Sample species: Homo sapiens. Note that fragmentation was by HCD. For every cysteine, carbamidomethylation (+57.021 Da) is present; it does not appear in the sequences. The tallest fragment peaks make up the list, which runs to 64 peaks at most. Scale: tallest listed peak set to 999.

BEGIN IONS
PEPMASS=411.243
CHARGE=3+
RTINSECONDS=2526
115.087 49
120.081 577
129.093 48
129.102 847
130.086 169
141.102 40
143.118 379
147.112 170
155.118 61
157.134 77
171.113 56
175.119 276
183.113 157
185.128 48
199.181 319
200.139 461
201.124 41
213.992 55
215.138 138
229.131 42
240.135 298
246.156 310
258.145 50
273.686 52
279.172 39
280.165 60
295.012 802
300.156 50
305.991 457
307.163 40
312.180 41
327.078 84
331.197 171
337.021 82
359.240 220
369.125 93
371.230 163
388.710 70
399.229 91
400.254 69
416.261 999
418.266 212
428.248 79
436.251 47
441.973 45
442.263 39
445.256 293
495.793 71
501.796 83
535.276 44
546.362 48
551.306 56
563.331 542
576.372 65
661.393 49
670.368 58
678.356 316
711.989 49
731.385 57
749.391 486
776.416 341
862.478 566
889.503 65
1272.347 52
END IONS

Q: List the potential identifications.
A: {"QIKLADFGLAR": "90%", "QLKIADFGLAR": "10%"}
The sequence fits with Ile and with Leu.

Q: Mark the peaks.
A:
mz,ion
120.081,Imm-F
175.119,y1
229.131,y2-NH3
246.156,y2
300.156,internal LAD
359.240,y3
416.261,y4
428.248,internal KLAD
495.793,y9^2
563.331,y5
678.356,y6
731.385,y7-H2O
749.391,y7
862.478,y8